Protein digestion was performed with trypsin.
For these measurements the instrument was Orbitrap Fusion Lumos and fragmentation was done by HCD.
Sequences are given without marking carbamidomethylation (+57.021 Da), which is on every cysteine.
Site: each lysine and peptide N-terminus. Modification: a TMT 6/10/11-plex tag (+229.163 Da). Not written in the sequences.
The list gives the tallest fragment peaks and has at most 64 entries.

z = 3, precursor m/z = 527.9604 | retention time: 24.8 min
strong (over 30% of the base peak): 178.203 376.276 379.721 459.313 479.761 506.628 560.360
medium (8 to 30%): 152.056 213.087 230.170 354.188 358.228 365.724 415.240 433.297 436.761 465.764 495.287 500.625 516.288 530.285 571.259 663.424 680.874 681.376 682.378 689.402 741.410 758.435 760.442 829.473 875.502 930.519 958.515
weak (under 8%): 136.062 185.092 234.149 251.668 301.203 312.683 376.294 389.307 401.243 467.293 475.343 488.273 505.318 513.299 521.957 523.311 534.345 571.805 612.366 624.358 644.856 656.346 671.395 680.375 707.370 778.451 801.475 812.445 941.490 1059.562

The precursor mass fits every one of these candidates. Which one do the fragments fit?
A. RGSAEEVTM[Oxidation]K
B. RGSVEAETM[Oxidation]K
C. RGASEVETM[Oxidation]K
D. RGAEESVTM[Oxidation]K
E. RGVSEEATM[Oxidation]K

B.

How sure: 99%
Annotation:
whole tag	230.170
y3^2	312.683
y1	376.276
b5^2	379.721
b6^2	415.240
y2-CH4SO	459.313
b7^2	479.761
p-CH4SO^3	506.628
b3-NH3	513.299
p-H2O^3	521.957
y2	523.311
b8^2	530.285
y3-CH4SO	560.360
b4-NH3	612.366
y3	624.358
y4-CH4SO	689.402
b5-NH3	741.410
b5	758.435
y5-CH4SO	760.442
a6	801.475
b6-NH3	812.445
b6	829.473
a7	930.519
b7-NH3	941.490
b7	958.515
b8	1059.562